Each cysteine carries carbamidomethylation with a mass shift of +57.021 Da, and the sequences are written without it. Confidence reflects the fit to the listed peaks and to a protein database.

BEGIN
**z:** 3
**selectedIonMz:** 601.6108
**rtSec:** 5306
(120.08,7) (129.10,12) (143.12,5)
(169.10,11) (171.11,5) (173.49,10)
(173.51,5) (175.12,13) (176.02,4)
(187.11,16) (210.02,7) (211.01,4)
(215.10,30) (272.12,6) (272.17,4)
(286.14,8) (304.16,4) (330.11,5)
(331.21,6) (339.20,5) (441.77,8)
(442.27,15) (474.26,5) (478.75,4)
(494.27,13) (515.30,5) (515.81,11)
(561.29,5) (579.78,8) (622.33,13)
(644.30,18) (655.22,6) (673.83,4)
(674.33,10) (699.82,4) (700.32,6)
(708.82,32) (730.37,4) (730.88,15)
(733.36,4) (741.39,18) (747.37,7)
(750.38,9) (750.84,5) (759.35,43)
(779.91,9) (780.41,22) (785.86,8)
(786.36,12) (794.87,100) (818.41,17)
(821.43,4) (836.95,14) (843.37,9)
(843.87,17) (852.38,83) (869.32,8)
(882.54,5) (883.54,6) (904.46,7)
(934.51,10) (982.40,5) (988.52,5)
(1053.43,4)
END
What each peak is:
175.12,y(1)+
187.11,a(2)+
215.10,b(2)+
286.14,b(3)+
331.21,y(3)+
494.27,y(4)+
579.78,y(10)++
622.33,y(5)+
644.30,y(11)++
699.82,y(12)-H2O++
700.32,y(12)-NH3++
708.82,y(12)++
733.36,y(6)-NH3+
750.38,y(6)+
759.35,y(13)++
785.86,y(14)-H2O++
786.36,y(14)-NH3++
794.87,y(14)++
821.43,y(7)+
843.37,y(15)-H2O++
843.87,y(15)-NH3++
852.38,y(15)++
869.32,b(8)+
934.51,y(8)+
982.40,b(9)+
1053.43,b(10)+
Call: VDATEESDLAQQYGVR with a sodium ion in place of a proton (+21.982 Da) (unlocalised)
P(correct): 0.90
Alternatives: none
From protein: Protein disulfide-isomerase (P4hb, P09103) | Residues: 84-99 | Species: Mus musculus | Observed mass: 1801.811 Da

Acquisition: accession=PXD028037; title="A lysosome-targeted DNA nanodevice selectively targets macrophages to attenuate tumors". The sample was taken from Mus musculus. Proteolysis was carried out with trypsin. Instrument = Orbitrap Fusion Lumos; fragmentation = HCD.